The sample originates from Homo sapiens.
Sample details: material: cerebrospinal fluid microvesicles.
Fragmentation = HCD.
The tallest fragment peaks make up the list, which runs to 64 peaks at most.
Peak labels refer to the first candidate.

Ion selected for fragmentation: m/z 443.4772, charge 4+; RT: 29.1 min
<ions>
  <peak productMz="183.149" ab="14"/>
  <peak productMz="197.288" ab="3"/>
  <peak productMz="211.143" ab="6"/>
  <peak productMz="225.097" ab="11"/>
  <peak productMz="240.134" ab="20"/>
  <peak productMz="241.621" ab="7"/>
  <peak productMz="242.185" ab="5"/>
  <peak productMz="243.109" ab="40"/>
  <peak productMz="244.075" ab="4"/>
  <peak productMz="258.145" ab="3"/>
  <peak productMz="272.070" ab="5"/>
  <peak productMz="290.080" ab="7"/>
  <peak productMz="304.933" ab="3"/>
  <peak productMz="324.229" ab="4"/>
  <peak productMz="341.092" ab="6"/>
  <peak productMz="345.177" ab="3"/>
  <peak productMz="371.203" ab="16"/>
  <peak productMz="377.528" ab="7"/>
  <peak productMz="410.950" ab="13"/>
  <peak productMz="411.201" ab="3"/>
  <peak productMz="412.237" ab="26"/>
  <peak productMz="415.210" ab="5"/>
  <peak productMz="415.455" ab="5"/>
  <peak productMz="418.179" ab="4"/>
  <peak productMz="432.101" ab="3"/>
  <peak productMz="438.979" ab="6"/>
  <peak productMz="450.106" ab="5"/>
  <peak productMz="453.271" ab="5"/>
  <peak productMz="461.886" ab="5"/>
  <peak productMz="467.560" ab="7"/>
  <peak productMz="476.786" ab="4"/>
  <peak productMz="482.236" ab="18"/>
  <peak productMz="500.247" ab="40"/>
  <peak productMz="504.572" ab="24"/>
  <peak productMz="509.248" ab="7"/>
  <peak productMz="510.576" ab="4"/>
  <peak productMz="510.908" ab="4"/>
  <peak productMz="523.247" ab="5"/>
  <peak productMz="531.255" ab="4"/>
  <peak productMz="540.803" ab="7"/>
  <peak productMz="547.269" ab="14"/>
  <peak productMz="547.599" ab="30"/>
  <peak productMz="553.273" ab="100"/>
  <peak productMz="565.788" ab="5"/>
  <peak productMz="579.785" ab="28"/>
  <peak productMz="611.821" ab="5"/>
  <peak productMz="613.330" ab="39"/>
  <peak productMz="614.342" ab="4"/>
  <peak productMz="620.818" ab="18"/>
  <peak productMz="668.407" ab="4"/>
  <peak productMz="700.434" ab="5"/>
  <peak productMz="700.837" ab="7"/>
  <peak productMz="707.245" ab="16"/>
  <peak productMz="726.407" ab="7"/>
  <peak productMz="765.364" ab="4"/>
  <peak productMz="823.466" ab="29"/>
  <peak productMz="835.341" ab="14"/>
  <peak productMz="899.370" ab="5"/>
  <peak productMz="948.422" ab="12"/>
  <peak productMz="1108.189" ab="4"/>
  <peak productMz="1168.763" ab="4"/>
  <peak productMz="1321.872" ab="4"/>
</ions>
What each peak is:
243.109  y2 +SH
371.203  y3 +K
500.247  y4 +E
613.330  y5 +L
726.407  y6 +L
823.466  y7 +P
412.237  y7²⁺
540.803  y9²⁺ +EK
620.818  y10²⁺ +C[Carbamidomethyl]
765.364  y12²⁺ +EC[Carbamidomethyl]
510.576  y12³⁺
553.273  y13³⁺ +K
242.185  b2 +LK
531.255  b4 +EC[Carbamidomethyl]
948.422  b7 +C[Carbamidomethyl]EK
523.247  b8²⁺ +P
579.785  b9²⁺ +L
700.837  b11²⁺ +LE
467.560  b11³⁺
225.097  y2-H2O
482.236  y4-H2O
241.621  y4-H2O²⁺
611.821  y10-H2O²⁺
438.979  prec-H2O⁴⁺
183.149  int PL-CO
211.143  int PL
240.134  int KE-H2O
258.145  int KE
272.070  int EC[Carbamidomethyl]-H2O
290.080  int EC[Carbamidomethyl]
324.229  int PLL
345.177  int EKS
453.271  int PLLE
510.908  y12³⁺+i
Interpretation: LKEC[Carbamidomethyl]C[Carbamidomethyl]EKPLLEKSH, 99%
PTMs: carbamidomethylation on C4 and carbamidomethylation on C5
Theoretical neutral mass: 1769.8804 Da
Mass error: -0.4 ppm
Species: Homo sapiens
Precursor neutral mass: 1769.880 Da
Order taken from the database: E3-C4, E6-K7, S13-H14